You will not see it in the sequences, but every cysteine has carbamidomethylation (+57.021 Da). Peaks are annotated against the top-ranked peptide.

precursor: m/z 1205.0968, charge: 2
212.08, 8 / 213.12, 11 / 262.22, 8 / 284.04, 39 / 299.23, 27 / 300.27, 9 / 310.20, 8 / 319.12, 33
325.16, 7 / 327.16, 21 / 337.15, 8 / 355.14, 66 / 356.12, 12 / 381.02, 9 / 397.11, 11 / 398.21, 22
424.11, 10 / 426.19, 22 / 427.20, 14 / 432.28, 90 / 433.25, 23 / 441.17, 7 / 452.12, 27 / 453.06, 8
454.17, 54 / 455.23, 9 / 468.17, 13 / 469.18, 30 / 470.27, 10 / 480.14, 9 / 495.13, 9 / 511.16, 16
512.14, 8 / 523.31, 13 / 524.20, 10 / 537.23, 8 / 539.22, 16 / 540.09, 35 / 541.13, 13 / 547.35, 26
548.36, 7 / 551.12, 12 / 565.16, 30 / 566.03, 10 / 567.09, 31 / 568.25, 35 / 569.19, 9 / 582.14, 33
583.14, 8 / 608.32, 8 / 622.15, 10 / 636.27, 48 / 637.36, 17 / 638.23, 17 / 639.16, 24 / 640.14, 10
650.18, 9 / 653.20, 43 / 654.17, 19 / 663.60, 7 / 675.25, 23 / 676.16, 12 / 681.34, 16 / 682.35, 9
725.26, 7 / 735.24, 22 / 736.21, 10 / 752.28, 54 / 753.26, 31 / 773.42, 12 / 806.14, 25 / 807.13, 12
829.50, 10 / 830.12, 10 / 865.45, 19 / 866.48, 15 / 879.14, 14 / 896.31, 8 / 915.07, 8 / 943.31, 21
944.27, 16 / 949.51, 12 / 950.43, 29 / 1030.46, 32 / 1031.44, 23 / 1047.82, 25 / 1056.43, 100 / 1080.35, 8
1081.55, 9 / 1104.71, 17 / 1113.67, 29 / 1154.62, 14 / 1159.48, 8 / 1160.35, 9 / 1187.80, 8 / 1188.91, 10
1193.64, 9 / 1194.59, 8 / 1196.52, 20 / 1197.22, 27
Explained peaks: y2 262.22, y3 319.12, y4 432.28, y5 547.35, y6 675.25, y7 806.14, y8 943.31, y9 1030.46, y10 1159.48, y15++ 829.50, y20++ 1056.43, b3 299.23, b5 511.16, b6 582.14, b7 653.20, b8 752.28, b9 865.45, b11 1080.35, b12 1193.64, b6-NH3 565.16, b7-NH3 636.27, b8-NH3 735.24, b10-NH3 949.51, y4 isotope 433.25, y5 isotope 548.36, b6-NH3 isotope 566.03, b6 isotope 583.14, b7-NH3 isotope 637.36, b7 isotope 654.17, y6 isotope 676.16, b8-NH3 isotope 736.21, b8 isotope 753.26, y7 isotope 807.13, y9 isotope 1031.44
Best candidate: LANPDAAVITNIGESHMQDLGSR 99%
Mods: none; Calculated monoisotopic mass: 2408.1754 Da; Precursor error: +1.5 ppm; Share of listed intensity explained: 45%; Bond coverage: 17 of 22; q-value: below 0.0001; Species: Bacillus subtilis; Precursor neutral mass: 2408.179 Da; Residues the ladder does not order: L1-N3, P4-D5, T10-N11, S22-R23

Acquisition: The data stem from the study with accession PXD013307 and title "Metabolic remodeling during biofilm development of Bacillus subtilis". The sample analysed here came from Bacillus subtilis subsp. subtilis NCIB 3610 = ATCC 6051 = DSM 10. Conditions of this sample: strain: NCIB 3610; material: pellicle biofilm cells; time: 32 h. Protein digestion was performed with trypsin. Fragmentation technique: HCD. Fragments were measured at unit resolution, so match them within 0.5 m/z.